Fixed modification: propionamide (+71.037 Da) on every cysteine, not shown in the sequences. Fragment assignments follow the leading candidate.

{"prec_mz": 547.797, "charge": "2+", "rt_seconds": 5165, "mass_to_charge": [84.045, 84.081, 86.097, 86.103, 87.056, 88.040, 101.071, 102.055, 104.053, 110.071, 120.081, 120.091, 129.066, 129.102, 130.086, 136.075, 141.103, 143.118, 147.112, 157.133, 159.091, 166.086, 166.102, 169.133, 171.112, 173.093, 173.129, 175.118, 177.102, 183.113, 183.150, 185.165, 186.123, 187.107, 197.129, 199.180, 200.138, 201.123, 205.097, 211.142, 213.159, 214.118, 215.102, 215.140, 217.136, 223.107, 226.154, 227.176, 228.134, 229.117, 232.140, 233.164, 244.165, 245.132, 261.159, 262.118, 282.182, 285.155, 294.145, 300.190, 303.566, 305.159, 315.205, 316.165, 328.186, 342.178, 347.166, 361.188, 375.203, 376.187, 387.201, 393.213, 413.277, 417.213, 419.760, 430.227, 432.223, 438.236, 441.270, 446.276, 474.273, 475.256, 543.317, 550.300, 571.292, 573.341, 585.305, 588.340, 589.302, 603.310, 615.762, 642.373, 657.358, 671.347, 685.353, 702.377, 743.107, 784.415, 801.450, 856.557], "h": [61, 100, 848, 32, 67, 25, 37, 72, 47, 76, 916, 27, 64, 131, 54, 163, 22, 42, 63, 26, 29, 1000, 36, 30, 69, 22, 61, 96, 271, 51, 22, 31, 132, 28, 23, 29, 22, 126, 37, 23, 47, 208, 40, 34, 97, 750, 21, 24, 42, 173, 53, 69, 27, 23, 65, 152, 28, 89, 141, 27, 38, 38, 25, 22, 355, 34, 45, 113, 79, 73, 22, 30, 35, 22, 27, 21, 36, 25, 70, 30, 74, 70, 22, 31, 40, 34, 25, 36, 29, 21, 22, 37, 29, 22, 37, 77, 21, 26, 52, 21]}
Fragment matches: 166.09 = y_1+ +F | 223.11 = y_2+ +G | 294.15 = y_3+ +A | 393.21 = y_4+ +V | 229.12 = b_2+ +LD | 328.19 = b_3+ +V | 441.27 = b_4+ +L | 588.34 = b_5+ +F | 702.38 = b_6+ +N | 801.45 = b_7+ +V | 205.10 = y_2-H2O+ | 375.20 = y_4-H2O+ | 685.35 = b_6-NH3+ | 784.42 = b_7-NH3+ | 201.12 = a_2+ | 300.19 = a_3+ | 413.28 = a_4+ | 101.07 = internal AG-CO | 129.07 = internal AG | 143.12 = internal VA-CO | 171.11 = internal VA | 185.17 = internal VL-CO | 186.12 = internal NV-CO | 187.11 = internal DV-CO | 213.16 = internal VL | 214.12 = internal NV | 215.10 = internal DV | 228.13 = internal VAG | 233.16 = internal LF-CO | 261.16 = internal LF | 262.12 = internal FN | 285.16 = internal NVA | 342.18 = internal NVAG | 361.19 = internal FNV | 432.22 = internal FNVA | 474.27 = internal VLFN | 475.26 = internal DVLF | 86.10 = immonium L/I | 87.06 = immonium N | 88.04 = immonium D | 120.08 = immonium F
Likeliest peptide: LDVLFNVAGF (0.99)
Mods: none
Elemental formula: C53H79N11O14
Share of listed intensity explained: 71%
Source protein: Dehydrogenase/reductase SDR family member 6 (BDH2, Q3T046)
Position in protein: 75-84
Organism: Bos taurus
Termini: one end was not made by the enzyme

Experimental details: The sample originates from Bos taurus. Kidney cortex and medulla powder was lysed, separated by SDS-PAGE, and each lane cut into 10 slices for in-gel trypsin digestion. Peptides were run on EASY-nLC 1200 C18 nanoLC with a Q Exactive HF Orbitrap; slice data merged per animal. Sample conditions: strain: German Holstein; material: kidney cortex and medulla; medium: total mixed ration, 15% crude protein. enzyme=trypsin. The mass spectrometer was Q Exactive HF.